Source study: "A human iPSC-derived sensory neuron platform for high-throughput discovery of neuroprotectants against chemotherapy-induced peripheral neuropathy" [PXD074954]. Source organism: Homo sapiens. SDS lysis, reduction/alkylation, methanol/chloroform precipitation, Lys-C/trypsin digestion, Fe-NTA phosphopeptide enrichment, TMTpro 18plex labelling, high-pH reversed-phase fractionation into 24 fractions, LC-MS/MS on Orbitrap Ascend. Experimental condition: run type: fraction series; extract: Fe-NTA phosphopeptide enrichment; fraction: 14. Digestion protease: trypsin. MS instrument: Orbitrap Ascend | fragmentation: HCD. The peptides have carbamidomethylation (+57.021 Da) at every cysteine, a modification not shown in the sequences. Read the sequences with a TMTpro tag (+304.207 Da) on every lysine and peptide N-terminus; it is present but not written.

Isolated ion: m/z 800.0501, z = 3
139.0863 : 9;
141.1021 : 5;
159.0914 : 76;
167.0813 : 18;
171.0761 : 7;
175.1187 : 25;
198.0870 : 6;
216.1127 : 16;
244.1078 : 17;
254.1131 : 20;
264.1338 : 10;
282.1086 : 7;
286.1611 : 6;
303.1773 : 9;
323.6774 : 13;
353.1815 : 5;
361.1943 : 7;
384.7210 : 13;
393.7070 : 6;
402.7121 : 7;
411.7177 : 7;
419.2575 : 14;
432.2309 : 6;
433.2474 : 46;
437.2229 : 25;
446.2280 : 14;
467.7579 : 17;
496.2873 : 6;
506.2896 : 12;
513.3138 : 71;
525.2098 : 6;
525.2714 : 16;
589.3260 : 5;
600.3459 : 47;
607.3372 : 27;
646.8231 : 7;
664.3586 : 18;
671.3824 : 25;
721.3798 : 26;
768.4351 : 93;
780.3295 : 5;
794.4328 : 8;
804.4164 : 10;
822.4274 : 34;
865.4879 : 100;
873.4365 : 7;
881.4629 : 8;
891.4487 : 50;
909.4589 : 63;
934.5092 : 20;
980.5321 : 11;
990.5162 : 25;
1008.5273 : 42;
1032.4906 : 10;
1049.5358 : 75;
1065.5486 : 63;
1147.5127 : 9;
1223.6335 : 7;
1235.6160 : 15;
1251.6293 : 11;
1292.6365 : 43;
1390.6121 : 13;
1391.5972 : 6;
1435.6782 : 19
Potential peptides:
* NSTGGTSVGWDS[+79.9663]PPASPLQR [99%]
PTMs: phosphorylation on S12; Error: -0.1 ppm; Share of listed intensity explained: 86%; Cleavages seen: 18 of 19; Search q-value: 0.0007; Taxon: Homo sapiens; Precursor neutral mass: 2397.128 Da; Order taken from the database: P17-L18
Assignments: 175.1187 = y1, 303.1773 = y2, 513.3138 = y4, 600.3459 = y5, 671.3824 = y6, 768.4351 = y7, 384.7210 = y7^2, 865.4879 = y8, 433.2474 = y8^2, 1032.4906 = y9, 1147.5127 = y10, 1390.6121 = y12, 419.2575 = b1, 506.2896 = b2, 607.3372 = b3, 664.3586 = b4, 721.3798 = b5, 822.4274 = b6, 909.4589 = b7, 1008.5273 = b8, 1065.5486 = b9, 1251.6293 = b10, 496.2873 = y4-NH3, 934.5092 = y9-H3PO4, 467.7579 = y9-H3PO4^2, 1049.5358 = y10-H3PO4, 525.2714 = y10-H3PO4^2, 1235.6160 = y11-H3PO4, 1292.6365 = y12-H3PO4, 646.8231 = y12-H3PO4^2, 589.3260 = b3-H2O, 804.4164 = b6-H2O, 891.4487 = b7-H2O, 990.5162 = b8-H2O, 1435.6782 = b12-H3PO4, 794.4328 = a6, 881.4629 = a7, 980.5321 = a8, 1223.6335 = a10, 216.1127 = GW-CO internal, 244.1078 = GW internal, 353.1815 = PPAS internal, 159.0914 = immonium W